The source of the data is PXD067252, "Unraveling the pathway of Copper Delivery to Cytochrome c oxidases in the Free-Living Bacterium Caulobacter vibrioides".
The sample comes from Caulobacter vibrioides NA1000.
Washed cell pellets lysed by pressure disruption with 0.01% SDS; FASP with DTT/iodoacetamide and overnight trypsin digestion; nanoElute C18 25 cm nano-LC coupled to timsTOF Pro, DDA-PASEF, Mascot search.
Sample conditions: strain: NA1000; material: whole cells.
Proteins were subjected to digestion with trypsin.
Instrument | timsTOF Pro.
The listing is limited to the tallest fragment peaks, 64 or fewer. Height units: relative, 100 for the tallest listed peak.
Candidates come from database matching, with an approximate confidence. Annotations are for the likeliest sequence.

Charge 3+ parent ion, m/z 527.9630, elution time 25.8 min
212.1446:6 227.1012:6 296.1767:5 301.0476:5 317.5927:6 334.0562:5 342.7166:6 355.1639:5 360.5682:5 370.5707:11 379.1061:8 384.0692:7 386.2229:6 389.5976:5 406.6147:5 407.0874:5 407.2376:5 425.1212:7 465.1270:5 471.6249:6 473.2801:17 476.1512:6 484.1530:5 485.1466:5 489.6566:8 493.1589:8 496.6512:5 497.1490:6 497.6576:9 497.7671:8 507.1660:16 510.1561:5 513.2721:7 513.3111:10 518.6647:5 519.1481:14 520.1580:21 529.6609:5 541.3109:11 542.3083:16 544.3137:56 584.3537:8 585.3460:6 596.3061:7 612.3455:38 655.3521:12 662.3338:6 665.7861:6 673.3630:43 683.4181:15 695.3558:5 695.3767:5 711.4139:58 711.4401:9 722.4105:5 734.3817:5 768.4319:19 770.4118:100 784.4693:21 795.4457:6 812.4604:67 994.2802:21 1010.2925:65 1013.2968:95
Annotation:
y5: 473.2801
y6 +A: 544.3137
y7 +E: 673.3630
y8 +P: 770.4118
b5: 541.3109
b6 +A: 612.3455
b7 +V: 711.4139
b8 +T: 812.4604
y7-H2O: 655.3521
b3-NH3: 296.1767
b8-NH3: 795.4457
b15-H2O²⁺: 695.3767
a5: 513.3111
a6: 584.3537
a7: 683.4181
a8: 784.4693
int. PE: 227.1012
Call: VGRVEAVTPEAGGALR
ID confidence: fairly high
Modified residues: none | Theoretical neutral mass: 1580.8635 Da | Error: +2.3 ppm | Share of listed intensity explained: 49% | Cleavages seen: 7 of 15 | Protein match: Riboflavin synthase (CCNA_00930, A0A0H3C6P4) | Neutral mass: 1580.867 Da